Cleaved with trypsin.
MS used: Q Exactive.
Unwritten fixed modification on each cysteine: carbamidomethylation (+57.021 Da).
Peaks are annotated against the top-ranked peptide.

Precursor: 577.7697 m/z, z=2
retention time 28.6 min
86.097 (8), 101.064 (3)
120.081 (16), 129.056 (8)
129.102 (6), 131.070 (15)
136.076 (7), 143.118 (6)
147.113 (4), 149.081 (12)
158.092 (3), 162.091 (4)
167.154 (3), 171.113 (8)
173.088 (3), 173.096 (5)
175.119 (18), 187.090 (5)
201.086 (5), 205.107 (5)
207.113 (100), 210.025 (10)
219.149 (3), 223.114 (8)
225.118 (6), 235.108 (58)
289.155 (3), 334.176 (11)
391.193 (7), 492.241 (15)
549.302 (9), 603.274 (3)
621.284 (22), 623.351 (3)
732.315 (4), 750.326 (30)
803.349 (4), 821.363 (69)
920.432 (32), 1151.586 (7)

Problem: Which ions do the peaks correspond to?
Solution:
  120.081 imm(F)
  143.118 internal-VA-CO
  158.092 y1-NH3
  171.113 internal-VA
  175.119 y1
  201.086 internal-AE
  207.113 a2
  235.108 b2
  334.176 b3
  391.193 y3
  492.241 y4
  603.274 y5-H2O
  621.284 y5
  732.315 y6-H2O
  750.326 y6
  803.349 y7-H2O
  821.363 y7
  920.432 y8

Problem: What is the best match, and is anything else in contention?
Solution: SFVAEETSER - high, 99%

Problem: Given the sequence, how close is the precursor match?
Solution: Theoretical m/z 577.7698; mass error -0.2 ppm.

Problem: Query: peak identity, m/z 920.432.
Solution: m/z 920.432 is due to y8, that is, the last 8 residues (VAEETSER), charge 1+.

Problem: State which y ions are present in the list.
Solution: y1, y3, y4, y5, y6, y7 and y8.

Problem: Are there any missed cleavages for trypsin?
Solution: Zero.